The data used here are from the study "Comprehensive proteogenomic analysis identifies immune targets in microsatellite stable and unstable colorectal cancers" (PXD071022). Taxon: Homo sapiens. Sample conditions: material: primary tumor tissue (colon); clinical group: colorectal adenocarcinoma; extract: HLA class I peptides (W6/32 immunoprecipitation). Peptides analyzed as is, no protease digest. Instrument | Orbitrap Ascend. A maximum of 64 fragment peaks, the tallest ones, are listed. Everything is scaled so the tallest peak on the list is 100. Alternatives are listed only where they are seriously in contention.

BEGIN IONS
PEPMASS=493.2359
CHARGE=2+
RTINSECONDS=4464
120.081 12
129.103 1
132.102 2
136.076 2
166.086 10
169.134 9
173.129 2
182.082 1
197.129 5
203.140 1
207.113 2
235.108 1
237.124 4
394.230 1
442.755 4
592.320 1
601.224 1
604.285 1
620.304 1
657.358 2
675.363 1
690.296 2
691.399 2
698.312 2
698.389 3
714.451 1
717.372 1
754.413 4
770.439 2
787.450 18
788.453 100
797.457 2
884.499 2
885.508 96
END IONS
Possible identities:
1. YAISNAEAF 90%
Modified residues: none
Molecular formula: C45H64N10O15
Calculated monoisotopic mass: 984.4553 Da
Mass error: +2.0 ppm
Intensity explained: 11%
Backbone bonds with an ion: 4 of 8
From protein: Exocyst complex component 1 (EXOC1, Q9NV70)
Species: Homo sapiens
Precursor neutral mass: 984.457 Da
Ion assignments:
120.081 → immonium F
136.076 → immonium Y
166.086 → y1
207.113 → a2
235.108 → b2
237.124 → y2
620.304 → b6